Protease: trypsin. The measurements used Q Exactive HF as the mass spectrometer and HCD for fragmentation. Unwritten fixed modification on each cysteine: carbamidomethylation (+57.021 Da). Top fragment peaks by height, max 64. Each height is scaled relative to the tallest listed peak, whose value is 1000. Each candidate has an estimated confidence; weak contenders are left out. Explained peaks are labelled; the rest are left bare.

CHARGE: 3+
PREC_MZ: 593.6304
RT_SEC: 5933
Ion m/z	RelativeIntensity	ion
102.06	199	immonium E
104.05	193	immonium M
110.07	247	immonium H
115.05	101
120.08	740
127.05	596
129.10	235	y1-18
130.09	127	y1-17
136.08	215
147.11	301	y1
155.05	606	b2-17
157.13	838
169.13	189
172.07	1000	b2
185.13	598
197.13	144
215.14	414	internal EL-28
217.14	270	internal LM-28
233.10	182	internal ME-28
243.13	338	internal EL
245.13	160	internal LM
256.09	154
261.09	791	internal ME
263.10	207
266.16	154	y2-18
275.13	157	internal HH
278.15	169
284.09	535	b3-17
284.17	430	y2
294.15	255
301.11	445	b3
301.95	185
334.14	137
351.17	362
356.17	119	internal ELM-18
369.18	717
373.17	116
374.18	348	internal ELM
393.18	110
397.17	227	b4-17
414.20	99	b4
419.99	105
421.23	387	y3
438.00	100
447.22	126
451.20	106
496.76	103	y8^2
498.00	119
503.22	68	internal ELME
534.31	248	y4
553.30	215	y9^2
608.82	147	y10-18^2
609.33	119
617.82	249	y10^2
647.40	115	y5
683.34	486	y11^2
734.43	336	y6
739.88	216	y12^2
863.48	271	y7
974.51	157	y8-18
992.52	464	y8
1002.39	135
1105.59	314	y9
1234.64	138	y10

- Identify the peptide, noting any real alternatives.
  GNELMEIEESLLHHK, probability 99%